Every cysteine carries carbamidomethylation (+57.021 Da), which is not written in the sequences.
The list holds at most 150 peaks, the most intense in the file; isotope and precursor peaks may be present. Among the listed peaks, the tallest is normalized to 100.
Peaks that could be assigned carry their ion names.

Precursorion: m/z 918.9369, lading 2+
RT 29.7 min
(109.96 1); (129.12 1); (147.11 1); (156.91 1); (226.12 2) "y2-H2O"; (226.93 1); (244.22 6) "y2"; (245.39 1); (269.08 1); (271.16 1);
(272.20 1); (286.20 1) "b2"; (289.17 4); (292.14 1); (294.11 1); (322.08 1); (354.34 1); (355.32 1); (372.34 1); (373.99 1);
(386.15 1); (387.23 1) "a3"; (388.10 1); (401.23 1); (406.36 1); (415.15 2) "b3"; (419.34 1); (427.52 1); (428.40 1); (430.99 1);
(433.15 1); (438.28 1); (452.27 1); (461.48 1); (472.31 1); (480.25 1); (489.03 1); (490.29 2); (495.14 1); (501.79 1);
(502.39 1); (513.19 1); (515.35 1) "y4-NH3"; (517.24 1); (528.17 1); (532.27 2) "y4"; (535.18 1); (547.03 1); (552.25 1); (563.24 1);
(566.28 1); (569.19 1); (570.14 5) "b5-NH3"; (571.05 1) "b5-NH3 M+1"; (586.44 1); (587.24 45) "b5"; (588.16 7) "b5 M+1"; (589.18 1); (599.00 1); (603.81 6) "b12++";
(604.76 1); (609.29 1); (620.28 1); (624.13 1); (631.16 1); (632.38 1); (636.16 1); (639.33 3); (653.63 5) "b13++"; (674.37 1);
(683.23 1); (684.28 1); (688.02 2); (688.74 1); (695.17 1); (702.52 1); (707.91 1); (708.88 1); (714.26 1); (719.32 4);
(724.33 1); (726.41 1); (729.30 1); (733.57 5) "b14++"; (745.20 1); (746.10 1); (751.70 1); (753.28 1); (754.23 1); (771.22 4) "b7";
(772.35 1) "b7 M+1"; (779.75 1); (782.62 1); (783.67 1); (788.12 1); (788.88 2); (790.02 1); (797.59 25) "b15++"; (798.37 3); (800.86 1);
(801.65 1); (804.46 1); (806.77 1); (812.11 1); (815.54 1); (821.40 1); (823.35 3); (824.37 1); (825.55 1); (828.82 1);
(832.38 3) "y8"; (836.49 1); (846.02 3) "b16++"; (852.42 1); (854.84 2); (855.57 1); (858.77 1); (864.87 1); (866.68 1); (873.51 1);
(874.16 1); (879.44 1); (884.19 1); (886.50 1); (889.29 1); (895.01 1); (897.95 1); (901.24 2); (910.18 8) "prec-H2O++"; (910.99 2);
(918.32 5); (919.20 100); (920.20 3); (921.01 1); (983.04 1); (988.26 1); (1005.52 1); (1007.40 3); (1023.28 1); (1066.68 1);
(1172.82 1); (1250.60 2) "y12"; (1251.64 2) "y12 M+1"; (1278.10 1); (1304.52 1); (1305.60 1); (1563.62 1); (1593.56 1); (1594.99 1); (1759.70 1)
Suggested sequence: REEGDPSPHSGGVCKPK, probability 99%
Modified residues: only the fixed ones
Chemical formula: C75H121N25O27S
Monoisotopic mass: 1835.8584 Da
Precursor error: +0.4 ppm
Cleavages seen: 10 of 16
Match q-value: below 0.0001
Neutral mass: 1835.859 Da

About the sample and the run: Enzymatic digestion was performed using trypsin. Frag. method: HCD. Fragment masses are of low resolution, good to about 0.5 m/z.